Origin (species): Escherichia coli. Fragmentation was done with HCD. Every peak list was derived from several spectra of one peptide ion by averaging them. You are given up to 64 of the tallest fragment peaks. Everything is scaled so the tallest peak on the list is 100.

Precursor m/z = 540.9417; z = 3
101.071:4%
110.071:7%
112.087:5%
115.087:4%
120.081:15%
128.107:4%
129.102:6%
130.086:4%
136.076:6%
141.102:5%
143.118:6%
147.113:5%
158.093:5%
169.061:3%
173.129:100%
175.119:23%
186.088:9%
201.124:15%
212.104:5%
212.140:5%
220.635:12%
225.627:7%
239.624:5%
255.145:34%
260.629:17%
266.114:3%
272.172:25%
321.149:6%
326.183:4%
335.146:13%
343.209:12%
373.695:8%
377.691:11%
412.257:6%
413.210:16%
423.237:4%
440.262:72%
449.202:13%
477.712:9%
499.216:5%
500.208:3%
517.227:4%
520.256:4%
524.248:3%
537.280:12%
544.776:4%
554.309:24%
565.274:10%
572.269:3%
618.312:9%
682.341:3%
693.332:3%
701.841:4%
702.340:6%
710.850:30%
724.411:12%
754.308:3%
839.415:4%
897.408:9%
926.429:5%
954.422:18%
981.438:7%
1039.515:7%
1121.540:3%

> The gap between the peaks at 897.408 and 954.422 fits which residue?
The match is glycine (G): gap 57.014, residue mass 57.021.

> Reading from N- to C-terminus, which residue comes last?
Arginine (R)

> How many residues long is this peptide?
A total of 15 residues.

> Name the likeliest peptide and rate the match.
SLGQFNLDGINPAPR with a sodium ion in place of a proton (+21.982 Da); the site is not settled
Estimated confidence: confident
Other possibilities: none

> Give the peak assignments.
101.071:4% Q immonium
110.071:7% ?
112.087:5% R-NH3 immonium
115.087:4% ?
120.081:15% F immonium
128.107:4% ?
129.102:6% ?
130.086:4% ?
136.076:6% ?
141.102:5% ?
143.118:6% ?
147.113:5% ?
158.093:5% y(1)-NH3
169.061:3% ?
173.129:100% a(2)
175.119:23% y(1)
186.088:9% int. GQ
201.124:15% b(2)
212.104:5% int. NP
212.140:5% ?
220.635:12% y(4)^2
225.627:7% ?
239.624:5% ?
255.145:34% y(2)-NH3
260.629:17% ?
266.114:3% ?
272.172:25% y(2)
321.149:6% ?
326.183:4% y(3)-NH3
335.146:13% ?
343.209:12% y(3)
373.695:8% ?
377.691:11% ?
412.257:6% ?
413.210:16% ?
423.237:4% y(4)-NH3
440.262:72% y(4)
449.202:13% ?
477.712:9% ?
499.216:5% ?
500.208:3% ?
517.227:4% ?
520.256:4% ?
524.248:3% ?
537.280:12% y(5)-NH3
544.776:4% y(10)^2
554.309:24% y(5)
565.274:10% ?
572.269:3% ?
618.312:9% y(11)^2
682.341:3% y(12)^2
693.332:3% ?
701.841:4% y(13)-H2O^2
702.340:6% y(13)-NH3^2
710.850:30% y(13)^2
724.411:12% y(7)
754.308:3% ?
839.415:4% ?
897.408:9% b(8)
926.429:5% a(9)
954.422:18% b(9)
981.438:7% ?
1039.515:7% ?
1121.540:3% ?

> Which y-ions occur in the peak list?
y1, y2, y3, y4, y5, y7, y10, y11, y12 and y13.

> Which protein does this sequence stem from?
Chaperone protein DnaK (dnaK, P0A6Y8), residues 453 to 467.

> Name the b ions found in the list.
b2, b8 and b9.